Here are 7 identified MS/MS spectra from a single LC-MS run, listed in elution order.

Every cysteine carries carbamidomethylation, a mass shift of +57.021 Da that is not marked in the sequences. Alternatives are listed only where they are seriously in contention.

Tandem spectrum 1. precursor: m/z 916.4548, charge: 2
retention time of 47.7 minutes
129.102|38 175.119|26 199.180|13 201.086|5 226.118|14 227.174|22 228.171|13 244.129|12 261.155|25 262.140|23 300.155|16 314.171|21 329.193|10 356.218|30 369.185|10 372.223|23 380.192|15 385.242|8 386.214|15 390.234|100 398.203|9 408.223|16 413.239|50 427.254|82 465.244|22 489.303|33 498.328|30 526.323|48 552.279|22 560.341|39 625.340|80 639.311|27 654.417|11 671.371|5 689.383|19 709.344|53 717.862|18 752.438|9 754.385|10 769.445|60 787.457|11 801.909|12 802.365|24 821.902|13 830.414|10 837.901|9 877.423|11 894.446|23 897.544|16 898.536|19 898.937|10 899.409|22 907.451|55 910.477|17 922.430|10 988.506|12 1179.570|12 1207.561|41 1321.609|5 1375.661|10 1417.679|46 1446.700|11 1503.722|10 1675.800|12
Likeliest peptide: ATGPAPGPSGEREPAAGPGR
Posterior probability: 99%
Molecular formula: C76H122N26O27
Theoretical neutral mass: 1830.8973 Da
Bonds covered: 11 of 19
Protein match: Microtubule associated protein 6 (MAP6, A0A5F8AFI8)
Position in protein: 83-102
Ion assignments:
129.102|38(?) 175.119|26(y1) 199.180|13(?) 201.086|5(?) 226.118|14(int GPA) 227.174|22(?) 228.171|13(?) 244.129|12(?) 261.155|25(?) 262.140|23(?) 300.155|16(?) 314.171|21(?) 329.193|10(y3) 356.218|30(?) 369.185|10(y4-NH3) 372.223|23(?) 380.192|15(b5-H2O) 385.242|8(?) 386.214|15(y4) 390.234|100(?) 398.203|9(b5) 408.223|16(?) 413.239|50(?) 427.254|82(?) 465.244|22(?) 489.303|33(?) 498.328|30(?) 526.323|48(?) 552.279|22(b7) 560.341|39(?) 625.340|80(y7) 639.311|27(?) 654.417|11(?) 671.371|5(?) 689.383|19(?) 709.344|53(y15-NH3^2) 717.862|18(y15^2) 752.438|9(?) 754.385|10(y8) 769.445|60(?) 787.457|11(?) 801.909|12(y17^2) 802.365|24(?) 821.902|13(y18-NH3^2) 830.414|10(y18^2) 837.901|9(?) 877.423|11(?) 894.446|23(?) 897.544|16(?) 898.536|19(?) 898.937|10(?) 899.409|22(?) 907.451|55(prec-H2O^2) 910.477|17(y9) 922.430|10(b11) 988.506|12(?) 1179.570|12(a13) 1207.561|41(b13) 1321.609|5(?) 1375.661|10(b15) 1417.679|46(y15-NH3) 1446.700|11(b16) 1503.722|10(b17) 1675.800|12(?)

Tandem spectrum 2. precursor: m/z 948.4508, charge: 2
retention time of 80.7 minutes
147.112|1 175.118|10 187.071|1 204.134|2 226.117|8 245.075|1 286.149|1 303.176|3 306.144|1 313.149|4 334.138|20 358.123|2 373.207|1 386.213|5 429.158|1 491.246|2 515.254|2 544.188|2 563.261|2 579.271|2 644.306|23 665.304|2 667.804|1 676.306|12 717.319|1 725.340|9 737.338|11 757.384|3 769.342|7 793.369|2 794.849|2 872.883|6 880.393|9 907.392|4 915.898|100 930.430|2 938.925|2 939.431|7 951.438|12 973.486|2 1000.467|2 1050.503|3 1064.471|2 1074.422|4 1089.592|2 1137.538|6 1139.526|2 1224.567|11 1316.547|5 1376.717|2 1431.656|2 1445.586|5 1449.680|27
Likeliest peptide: ADFLPQSSVASQSSSAEGK
Posterior probability: 99%
Molecular formula: C79H126N22O32
Theoretical neutral mass: 1894.8908 Da
Bonds covered: 13 of 18
Protein match: RING-type E3 ubiquitin transferase (PJA1, G7NRT4)
Position in protein: 195-213
Ion assignments:
147.112|1(y1) 175.118|10(?) 187.071|1(b2) 204.134|2(y2) 226.117|8(?) 245.075|1(?) 286.149|1(?) 303.176|3(?) 306.144|1(a3) 313.149|4(int PQS) 334.138|20(b3) 358.123|2(?) 373.207|1(?) 386.213|5(?) 429.158|1(?) 491.246|2(y5) 515.254|2(?) 544.188|2(?) 563.261|2(?) 579.271|2(?) 644.306|23(?) 665.304|2(y7) 667.804|1(y14-H2O^2) 676.306|12(?) 717.319|1(?) 725.340|9(y15^2) 737.338|11(?) 757.384|3(?) 769.342|7(?) 793.369|2(y8) 794.849|2(?) 872.883|6(?) 880.393|9(y9) 907.392|4(?) 915.898|100(?) 930.430|2(?) 938.925|2(?) 939.431|7(prec-H2O^2) 951.438|12(y10) 973.486|2(?) 1000.467|2(?) 1050.503|3(y11) 1064.471|2(?) 1074.422|4(?) 1089.592|2(?) 1137.538|6(y12) 1139.526|2(?) 1224.567|11(y13) 1316.547|5(?) 1376.717|2(?) 1431.656|2(y15-H2O) 1445.586|5(?) 1449.680|27(y15)

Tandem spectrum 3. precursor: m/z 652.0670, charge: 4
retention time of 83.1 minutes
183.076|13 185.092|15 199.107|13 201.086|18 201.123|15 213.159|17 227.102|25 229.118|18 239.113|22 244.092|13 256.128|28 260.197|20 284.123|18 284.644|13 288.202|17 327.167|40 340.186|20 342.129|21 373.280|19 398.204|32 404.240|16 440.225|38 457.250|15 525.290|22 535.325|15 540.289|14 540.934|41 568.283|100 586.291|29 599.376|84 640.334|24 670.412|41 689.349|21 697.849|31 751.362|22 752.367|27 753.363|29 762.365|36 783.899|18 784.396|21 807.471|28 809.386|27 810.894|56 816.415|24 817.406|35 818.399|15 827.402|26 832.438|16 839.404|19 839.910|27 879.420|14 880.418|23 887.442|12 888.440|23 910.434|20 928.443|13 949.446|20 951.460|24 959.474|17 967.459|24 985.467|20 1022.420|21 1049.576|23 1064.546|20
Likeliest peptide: EATRQPSGTGPEDTEGGQHAPELLK
Posterior probability: 99%
Molecular formula: C108H173N33O42
Theoretical neutral mass: 2604.2416 Da
Bonds covered: 14 of 24
Ion assignments:
183.076|13(b2-H2O) 185.092|15(int PS) 199.107|13(int PE-CO) 201.086|18(b2) 201.123|15(?) 213.159|17(?) 227.102|25(int PE) 229.118|18(?) 239.113|22(?) 244.092|13(int EGG) 256.128|28(int TGP) 260.197|20(y2) 284.123|18(b3-H2O) 284.644|13(b5-H2O^2) 288.202|17(?) 327.167|40(?) 340.186|20(int PEL) 342.129|21(int PED) 373.280|19(y3) 398.204|32(?) 404.240|16(y7^2) 440.225|38(b4-H2O) 457.250|15(int ATRQ) 525.290|22(y10^2) 535.325|15(?) 540.289|14(?) 540.934|41(y15^3) 568.283|100(b5-H2O) 586.291|29(b5) 599.376|84(y5) 640.334|24(y12^2) 670.412|41(y6) 689.349|21(?) 697.849|31(y13^2) 751.362|22(?) 752.367|27(b7-H2O) 753.363|29(?) 762.365|36(y14^2) 783.899|18(?) 784.396|21(?) 807.471|28(y7) 809.386|27(b8-H2O) 810.894|56(y15^2) 816.415|24(?) 817.406|35(?) 818.399|15(?) 827.402|26(b8) 832.438|16(?) 839.404|19(y16^2) 839.910|27(y16^2 M+1) 879.420|14(?) 880.418|23(?) 887.442|12(?) 888.440|23(?) 910.434|20(b9-H2O) 928.443|13(b9) 949.446|20(?) 951.460|24(?) 959.474|17(?) 967.459|24(b10-H2O) 985.467|20(b10) 1022.420|21(?) 1049.576|23(y10) 1064.546|20(?)

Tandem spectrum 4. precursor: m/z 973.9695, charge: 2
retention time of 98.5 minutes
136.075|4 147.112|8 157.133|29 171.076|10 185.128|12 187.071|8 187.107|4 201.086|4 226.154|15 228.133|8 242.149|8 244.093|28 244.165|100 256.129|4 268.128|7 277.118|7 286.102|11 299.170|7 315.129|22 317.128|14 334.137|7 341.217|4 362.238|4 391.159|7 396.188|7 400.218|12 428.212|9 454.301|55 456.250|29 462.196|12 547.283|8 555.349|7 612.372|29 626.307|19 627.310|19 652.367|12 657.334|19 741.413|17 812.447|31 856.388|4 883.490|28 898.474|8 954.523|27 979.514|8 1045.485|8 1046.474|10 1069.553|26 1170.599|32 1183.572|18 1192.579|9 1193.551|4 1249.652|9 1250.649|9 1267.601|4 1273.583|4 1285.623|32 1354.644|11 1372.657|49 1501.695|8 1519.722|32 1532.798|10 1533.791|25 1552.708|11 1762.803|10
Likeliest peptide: AIGGEFSDTDAAAEGTPLPK
Posterior probability: 99%
Molecular formula: C84H131N21O32
Theoretical neutral mass: 1945.9269 Da
Bonds covered: 17 of 19
Ion assignments:
136.075|4(?) 147.112|8(y1) 157.133|29(a2) 171.076|10(?) 185.128|12(b2) 187.071|8(int GE) 187.107|4(?) 201.086|4(int AE) 226.154|15(y2-H2O) 228.133|8(int IGG) 242.149|8(b3) 244.093|28(int GGE) 244.165|100(y2) 256.129|4(int GTP) 268.128|7(?) 277.118|7(int EF) 286.102|11(?) 299.170|7(b4) 315.129|22(?) 317.128|14(?) 334.137|7(int GEF) 341.217|4(?) 362.238|4(?) 391.159|7(int GGEF) 396.188|7(?) 400.218|12(a5) 428.212|9(b5) 454.301|55(y4) 456.250|29(?) 462.196|12(?) 547.283|8(?) 555.349|7(y5) 612.372|29(y6) 626.307|19(?) 627.310|19(?) 652.367|12(?) 657.334|19(?) 741.413|17(y7) 812.447|31(y8) 856.388|4(?) 883.490|28(y9) 898.474|8(?) 954.523|27(y10) 979.514|8(?) 1045.485|8(?) 1046.474|10(?) 1069.553|26(y11) 1170.599|32(y12) 1183.572|18(?) 1192.579|9(?) 1193.551|4(?) 1249.652|9(?) 1250.649|9(?) 1267.601|4(?) 1273.583|4(?) 1285.623|32(y13) 1354.644|11(y14-H2O) 1372.657|49(y14) 1501.695|8(?) 1519.722|32(y15) 1532.798|10(?) 1533.791|25(?) 1552.708|11(?) 1762.803|10(y18)

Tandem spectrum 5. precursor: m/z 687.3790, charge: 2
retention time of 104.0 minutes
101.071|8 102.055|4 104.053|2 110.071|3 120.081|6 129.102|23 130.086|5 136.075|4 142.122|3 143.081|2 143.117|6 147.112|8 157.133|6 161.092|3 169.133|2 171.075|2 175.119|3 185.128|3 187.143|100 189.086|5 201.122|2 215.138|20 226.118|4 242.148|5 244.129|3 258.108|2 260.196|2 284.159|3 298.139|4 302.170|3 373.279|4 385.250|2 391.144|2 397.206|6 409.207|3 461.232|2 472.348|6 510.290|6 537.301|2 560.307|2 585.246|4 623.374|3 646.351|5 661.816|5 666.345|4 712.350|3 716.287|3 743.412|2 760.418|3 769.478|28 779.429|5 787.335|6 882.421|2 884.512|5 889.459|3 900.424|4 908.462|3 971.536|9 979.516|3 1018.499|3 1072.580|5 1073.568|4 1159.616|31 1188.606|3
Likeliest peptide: TISTSDPAEVLIK
Posterior probability: 99%
Molecular formula: C60H104N14O22
Theoretical neutral mass: 1372.7450 Da
Bonds covered: 9 of 12
Ion assignments:
101.071|8(?) 102.055|4(E immonium) 104.053|2(?) 110.071|3(?) 120.081|6(?) 129.102|23(y1-H2O) 130.086|5(y1-NH3) 136.075|4(?) 142.122|3(?) 143.081|2(?) 143.117|6(?) 147.112|8(y1) 157.133|6(?) 161.092|3(int ST-CO) 169.133|2(?) 171.075|2(int ST-H2O) 175.119|3(?) 185.128|3(?) 187.143|100(a2) 189.086|5(int ST) 201.122|2(int IS) 215.138|20(b2) 226.118|4(?) 242.148|5(?) 244.129|3(?) 258.108|2(?) 260.196|2(y2) 284.159|3(b3-H2O) 298.139|4(int PAE) 302.170|3(b3) 373.279|4(y3) 385.250|2(?) 391.144|2(int STSD) 397.206|6(int PAEV) 409.207|3(?) 461.232|2(?) 472.348|6(y4) 510.290|6(int PAEVL) 537.301|2(?) 560.307|2(?) 585.246|4(?) 623.374|3(int PAEVLI) 646.351|5(?) 661.816|5(?) 666.345|4(?) 712.350|3(?) 716.287|3(?) 743.412|2(?) 760.418|3(?) 769.478|28(y7) 779.429|5(?) 787.335|6(?) 882.421|2(?) 884.512|5(y8) 889.459|3(?) 900.424|4(?) 908.462|3(?) 971.536|9(y9) 979.516|3(?) 1018.499|3(?) 1072.580|5(y10) 1073.568|4(?) 1159.616|31(y11) 1188.606|3(?)

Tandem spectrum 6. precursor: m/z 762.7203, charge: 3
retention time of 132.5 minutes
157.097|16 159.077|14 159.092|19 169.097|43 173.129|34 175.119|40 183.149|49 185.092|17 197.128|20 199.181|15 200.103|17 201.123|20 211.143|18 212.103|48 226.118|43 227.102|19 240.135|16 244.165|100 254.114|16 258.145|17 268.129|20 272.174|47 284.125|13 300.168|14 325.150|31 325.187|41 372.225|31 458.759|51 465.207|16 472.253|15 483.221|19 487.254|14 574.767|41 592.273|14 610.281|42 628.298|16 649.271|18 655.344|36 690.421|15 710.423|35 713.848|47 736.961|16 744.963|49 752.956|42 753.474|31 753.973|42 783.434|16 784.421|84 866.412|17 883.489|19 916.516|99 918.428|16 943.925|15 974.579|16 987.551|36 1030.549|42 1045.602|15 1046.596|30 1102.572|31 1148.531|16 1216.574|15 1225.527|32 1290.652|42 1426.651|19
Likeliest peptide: SAPSSAPSTPLSTDAPEFLSVPK
Posterior probability: 90%
Molecular formula: C101H160N24O36
Theoretical neutral mass: 2285.1427 Da
Bonds covered: 8 of 22
Ion assignments:
157.097|16(?) 159.077|14(b2) 159.092|19(?) 169.097|43(?) 173.129|34(?) 175.119|40(?) 183.149|49(?) 185.092|17(?) 197.128|20(?) 199.181|15(?) 200.103|17(?) 201.123|20(?) 211.143|18(?) 212.103|48(?) 226.118|43(?) 227.102|19(?) 240.135|16(?) 244.165|100(y2) 254.114|16(?) 258.145|17(?) 268.129|20(?) 272.174|47(y5^2) 284.125|13(int DAP) 300.168|14(?) 325.150|31(b4-H2O) 325.187|41(?) 372.225|31(?) 458.759|51(y8^2) 465.207|16(?) 472.253|15(?) 483.221|19(b6-H2O) 487.254|14(int PEFL) 574.767|41(?) 592.273|14(?) 610.281|42(?) 628.298|16(?) 649.271|18(?) 655.344|36(?) 690.421|15(y6) 710.423|35(?) 713.848|47(?) 736.961|16(?) 744.963|49(?) 752.956|42(?) 753.474|31(?) 753.973|42(?) 783.434|16(?) 784.421|84(?) 866.412|17(?) 883.489|19(?) 916.516|99(y8) 918.428|16(?) 943.925|15(?) 974.579|16(?) 987.551|36(y9) 1030.549|42(?) 1045.602|15(?) 1046.596|30(?) 1102.572|31(y10) 1148.531|16(?) 1216.574|15(?) 1225.527|32(?) 1290.652|42(y12) 1426.651|19(?)

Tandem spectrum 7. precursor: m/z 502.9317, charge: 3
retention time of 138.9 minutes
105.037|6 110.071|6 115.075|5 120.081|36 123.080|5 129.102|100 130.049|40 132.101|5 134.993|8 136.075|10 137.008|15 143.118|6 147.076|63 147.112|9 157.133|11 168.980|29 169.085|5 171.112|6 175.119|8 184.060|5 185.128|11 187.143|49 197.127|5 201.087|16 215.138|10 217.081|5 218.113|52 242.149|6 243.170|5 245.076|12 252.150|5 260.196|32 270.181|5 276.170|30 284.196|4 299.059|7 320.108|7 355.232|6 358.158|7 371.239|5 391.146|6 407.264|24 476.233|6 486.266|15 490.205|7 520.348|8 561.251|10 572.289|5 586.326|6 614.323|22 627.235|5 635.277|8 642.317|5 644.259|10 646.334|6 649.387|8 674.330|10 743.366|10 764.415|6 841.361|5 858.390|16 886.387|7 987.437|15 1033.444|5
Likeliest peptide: TLRDQEDEIFKL
Posterior probability: 99%
Molecular formula: C66H107N17O23
Theoretical neutral mass: 1505.7726 Da
Bonds covered: 10 of 11
Ion assignments:
105.037|6(?) 110.071|6(?) 115.075|5(?) 120.081|36(F immonium) 123.080|5(?) 129.102|100(?) 130.049|40(?) 132.101|5(y1) 134.993|8(?) 136.075|10(?) 137.008|15(?) 143.118|6(?) 147.076|63(?) 147.112|9(?) 157.133|11(?) 168.980|29(?) 169.085|5(?) 171.112|6(?) 175.119|8(?) 184.060|5(?) 185.128|11(?) 187.143|49(a2) 197.127|5(b2-H2O) 201.087|16(?) 215.138|10(b2) 217.081|5(?) 218.113|52(?) 242.149|6(?) 243.170|5(y2-NH3) 245.076|12(?) 252.150|5(?) 260.196|32(y2) 270.181|5(?) 276.170|30(?) 284.196|4(?) 299.059|7(?) 320.108|7(?) 355.232|6(?) 358.158|7(int DEI) 371.239|5(b3) 391.146|6(?) 407.264|24(y3) 476.233|6(?) 486.266|15(b4) 490.205|7(?) 520.348|8(y4) 561.251|10(?) 572.289|5(?) 586.326|6(a5) 614.323|22(b5) 627.235|5(?) 635.277|8(?) 642.317|5(?) 644.259|10(?) 646.334|6(?) 649.387|8(y5) 674.330|10(?) 743.366|10(b6) 764.415|6(y6) 841.361|5(b7-NH3) 858.390|16(b7) 886.387|7(?) 987.437|15(b8) 1033.444|5(?)

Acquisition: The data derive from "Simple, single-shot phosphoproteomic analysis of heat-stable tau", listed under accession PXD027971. Species listed for the study: Macaca mulatta and Rattus norvegicus. Sample details: material: dorsolateral prefrontal cortex; time: 19.5 years of age; age group: aged, low tau phosphorylation; extract: heat-stable fraction, total lysate (unenriched). The digesting enzyme was trypsin. These spectra were measured on Q Exactive.